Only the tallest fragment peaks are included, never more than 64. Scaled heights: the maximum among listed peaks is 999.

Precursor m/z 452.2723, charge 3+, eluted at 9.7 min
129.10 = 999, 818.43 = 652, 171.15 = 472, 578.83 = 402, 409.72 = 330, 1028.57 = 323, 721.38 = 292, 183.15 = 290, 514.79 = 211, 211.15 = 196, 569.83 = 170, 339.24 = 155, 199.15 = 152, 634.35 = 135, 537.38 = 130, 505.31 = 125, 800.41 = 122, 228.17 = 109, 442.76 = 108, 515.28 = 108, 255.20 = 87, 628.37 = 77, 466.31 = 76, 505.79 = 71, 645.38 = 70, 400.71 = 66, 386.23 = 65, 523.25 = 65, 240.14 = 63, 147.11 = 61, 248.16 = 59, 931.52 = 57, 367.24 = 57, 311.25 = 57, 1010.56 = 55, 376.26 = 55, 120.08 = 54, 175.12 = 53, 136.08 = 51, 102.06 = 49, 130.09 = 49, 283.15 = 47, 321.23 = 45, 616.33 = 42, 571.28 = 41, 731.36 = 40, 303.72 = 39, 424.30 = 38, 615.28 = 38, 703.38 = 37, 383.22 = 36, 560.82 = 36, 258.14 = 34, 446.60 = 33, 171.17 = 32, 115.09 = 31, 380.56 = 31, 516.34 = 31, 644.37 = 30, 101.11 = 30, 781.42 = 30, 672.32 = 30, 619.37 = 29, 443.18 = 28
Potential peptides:
1) VVKPLPSEEKTK, probability 99%
Precursor error: +6.1 ppm
Share of listed intensity explained: 83%
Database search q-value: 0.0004
Residues whose order the peaks leave open: none
Peak annotations:
m/z 147.11: y1
m/z 248.16: y2
m/z 376.26: y3
m/z 505.31: y4
m/z 634.35: y5
m/z 721.38: y6
m/z 818.43: y7
m/z 409.72: y7^2+
m/z 931.52: y8
m/z 1028.57: y9
m/z 514.79: y9^2+
m/z 578.83: y10^2+
m/z 386.23: y10^3+
m/z 628.37: y11^2+
m/z 199.15: b2
m/z 424.30: b4
m/z 537.38: b5
m/z 129.10: y1-H2O
m/z 130.09: y1-NH3
m/z 616.33: y5-H2O
m/z 703.38: y6-H2O
m/z 800.41: y7-H2O
m/z 400.71: y7-H2O^2+
m/z 1010.56: y9-H2O
m/z 505.79: y9-H2O^2+
m/z 569.83: y10-H2O^2+
m/z 619.37: y11-H2O^2+
m/z 171.15: a2
m/z 446.60: parent-NH3^3+
m/z 183.15: internal PL-CO
m/z 211.15: internal PL
m/z 228.17: internal VK
m/z 240.14: internal EK-H2O
m/z 258.14: internal EK
m/z 339.24: internal KPL
m/z 443.18: internal PSEE
m/z 571.28: internal PSEEK
m/z 101.11: imm(K)
m/z 102.06: imm(E)

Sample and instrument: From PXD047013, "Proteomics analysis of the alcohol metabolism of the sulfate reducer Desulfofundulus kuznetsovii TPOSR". Sampled organism(s): Desulfofundulus sp. TPOSR. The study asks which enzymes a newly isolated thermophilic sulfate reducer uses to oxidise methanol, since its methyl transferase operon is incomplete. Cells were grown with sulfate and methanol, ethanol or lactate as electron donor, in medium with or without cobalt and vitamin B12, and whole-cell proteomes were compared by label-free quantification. Recorded for this sample: strain: TPOSR (DSM 110707); genome: GCF_011393055.1; material: cells; time: mid-exponential phase. Protease for the digest: trypsin. Fragmentation: HCD; instrument: Orbitrap Exploris 480.